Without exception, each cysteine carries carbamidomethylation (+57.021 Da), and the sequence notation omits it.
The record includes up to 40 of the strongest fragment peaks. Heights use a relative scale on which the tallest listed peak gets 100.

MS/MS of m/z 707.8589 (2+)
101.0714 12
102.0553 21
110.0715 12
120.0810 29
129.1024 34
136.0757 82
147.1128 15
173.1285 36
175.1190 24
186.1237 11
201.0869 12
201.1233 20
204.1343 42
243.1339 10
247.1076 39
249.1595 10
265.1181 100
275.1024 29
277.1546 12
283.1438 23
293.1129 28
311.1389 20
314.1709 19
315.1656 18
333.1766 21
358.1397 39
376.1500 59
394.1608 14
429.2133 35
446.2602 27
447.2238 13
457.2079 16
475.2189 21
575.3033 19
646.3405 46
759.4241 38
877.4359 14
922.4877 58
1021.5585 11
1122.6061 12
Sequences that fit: {"EYTVYLAELEGK": "99%"}
Mods: none
Monoisotopic mass: 1413.7028 Da
Precursor error: +0.3 ppm
Bond coverage: 10 of 11
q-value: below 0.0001
From protein: Uridine phosphorylase (udp, B6ENM3)
Location: 48-59
Protein's organism: Aliivibrio salmonicida
Measured neutral mass: 1413.703 Da
Peaks accounted for: 147.1128 y1, 204.1343 y2, 333.1766 y3, 446.2602 y4, 575.3033 y5, 646.3405 y6, 759.4241 y7, 922.4877 y8, 1021.5585 y9, 1122.6061 y10, 293.1129 b2, 394.1608 b3, 129.1024 y1-18, 186.1237 y2-18, 315.1656 y3-18, 275.1024 b2-18, 376.1500 b3-18, 475.2189 b4-18, 102.0553 a1, 265.1181 a2, 173.1285 internal TV-28, 201.0869 internal AE, 201.1233 internal TV, 243.1339 internal EL, 249.1595 internal YL-28, 277.1546 internal YL, 314.1709 internal LAE, 136.0757 imm Y

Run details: The material is from Aliivibrio salmonicida LFI1238. Sample details: strain: LFI1238; medium: minimal medium with 1% beta-chitin as sole carbon source; time: mid-exponential phase. Enzymatic digestion was performed using trypsin. Fragmentation by HCD; spectra measured on Q Exactive.